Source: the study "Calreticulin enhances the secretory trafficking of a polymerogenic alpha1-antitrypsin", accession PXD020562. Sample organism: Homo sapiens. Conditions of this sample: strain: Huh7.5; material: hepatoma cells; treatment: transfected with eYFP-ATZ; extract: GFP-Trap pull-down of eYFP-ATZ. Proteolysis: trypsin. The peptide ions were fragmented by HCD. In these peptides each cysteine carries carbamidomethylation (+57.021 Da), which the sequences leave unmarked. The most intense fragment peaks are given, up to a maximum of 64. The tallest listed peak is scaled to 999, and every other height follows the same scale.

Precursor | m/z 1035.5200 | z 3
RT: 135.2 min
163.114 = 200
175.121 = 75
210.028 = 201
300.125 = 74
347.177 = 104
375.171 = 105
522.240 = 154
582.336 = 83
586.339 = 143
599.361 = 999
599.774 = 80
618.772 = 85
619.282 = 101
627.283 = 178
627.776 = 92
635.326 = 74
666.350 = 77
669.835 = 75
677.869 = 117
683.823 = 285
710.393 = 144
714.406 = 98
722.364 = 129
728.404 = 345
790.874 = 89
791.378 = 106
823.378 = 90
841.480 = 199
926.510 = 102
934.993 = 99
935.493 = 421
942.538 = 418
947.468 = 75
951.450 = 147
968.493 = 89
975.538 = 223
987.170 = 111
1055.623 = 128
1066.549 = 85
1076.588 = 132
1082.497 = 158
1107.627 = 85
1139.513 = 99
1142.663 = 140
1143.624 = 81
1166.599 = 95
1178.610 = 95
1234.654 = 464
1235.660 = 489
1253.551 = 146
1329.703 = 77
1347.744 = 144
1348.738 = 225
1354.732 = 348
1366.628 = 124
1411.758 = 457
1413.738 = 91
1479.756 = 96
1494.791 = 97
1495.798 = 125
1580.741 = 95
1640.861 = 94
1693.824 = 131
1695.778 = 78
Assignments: 300.125 -> internal PDS, 582.336 -> y5-NH3, 599.361 -> y5, 618.772 -> b12-NH3^2+, 619.282 -> b6, 627.283 -> b12^2+, 677.869 -> y12^2+, 683.823 -> b13^2+, 710.393 -> y6-H2O, 728.404 -> y6, 790.874 -> b15^2+, 791.378 -> b15^2+ iso1, 823.378 -> b8, 841.480 -> y7, 926.510 -> y17^2+, 942.538 -> y8, 951.450 -> b9, 1055.623 -> y9, 1082.497 -> b10, 1139.513 -> b11, 1142.663 -> y10, 1234.654 -> y23-H2O^2+, 1253.551 -> b12, 1354.732 -> y12, 1366.628 -> b13, 1411.758 -> y13, 1479.756 -> b28^2+, 1580.741 -> b15, 1693.824 -> b16
Candidate: APHPTDGFQMGNIVDIGPDSLTIEPLNQK
Conf.: 99%
Lower-ranked matches: none
Mods: none
Calculated monoisotopic mass: 3103.5284 Da
Error: +3.1 ppm
Share of listed intensity explained: 56%
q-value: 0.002
Source protein: Unconventional myosin-VI (MYO6, Q9UM54)
Residues: 9-37
Observed mass: 3103.538 Da
Cleavage: one end was not made by the enzyme